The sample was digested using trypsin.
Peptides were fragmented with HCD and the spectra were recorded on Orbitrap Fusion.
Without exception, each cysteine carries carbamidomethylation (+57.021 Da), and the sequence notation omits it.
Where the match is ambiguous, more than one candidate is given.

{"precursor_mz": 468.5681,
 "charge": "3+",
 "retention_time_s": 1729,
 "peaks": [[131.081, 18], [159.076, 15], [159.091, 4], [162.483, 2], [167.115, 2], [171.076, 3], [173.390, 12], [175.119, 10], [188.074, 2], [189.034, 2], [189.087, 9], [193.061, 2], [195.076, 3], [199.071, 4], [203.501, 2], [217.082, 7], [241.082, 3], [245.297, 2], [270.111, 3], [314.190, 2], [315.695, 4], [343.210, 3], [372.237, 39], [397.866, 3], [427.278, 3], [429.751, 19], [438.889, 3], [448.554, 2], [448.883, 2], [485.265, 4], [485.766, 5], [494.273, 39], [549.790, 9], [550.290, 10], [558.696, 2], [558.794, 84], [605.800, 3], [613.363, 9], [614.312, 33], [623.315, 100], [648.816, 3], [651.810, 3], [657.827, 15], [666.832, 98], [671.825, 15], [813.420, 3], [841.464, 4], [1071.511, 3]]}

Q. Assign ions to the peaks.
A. a2 at 131.081, b2 at 159.076, immonium W at 159.091, y1 at 175.119, SE-CO internal at 189.087, SE-H2O internal at 199.071, SE internal at 217.082, b3-H2O at 270.111, y2-NH3 at 314.190, y4²⁺ at 315.695, y5²⁺ at 372.237, y3-NH3 at 427.278, y6²⁺ at 429.751, y7-H2O²⁺ at 485.265, y7-H2O²⁺ M+1 at 485.766, y7²⁺ at 494.273, y8-H2O²⁺ at 549.790, y8-H2O²⁺ M+1 at 550.290, y8²⁺ at 558.794, y4-NH3 at 613.363, y9-H2O²⁺ at 614.312, y9²⁺ at 623.315, y10-H2O²⁺ at 657.827, y10²⁺ at 666.832, y6-NH3 at 841.464

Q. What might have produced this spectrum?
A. ASEEEDLWIRR
Reliability: high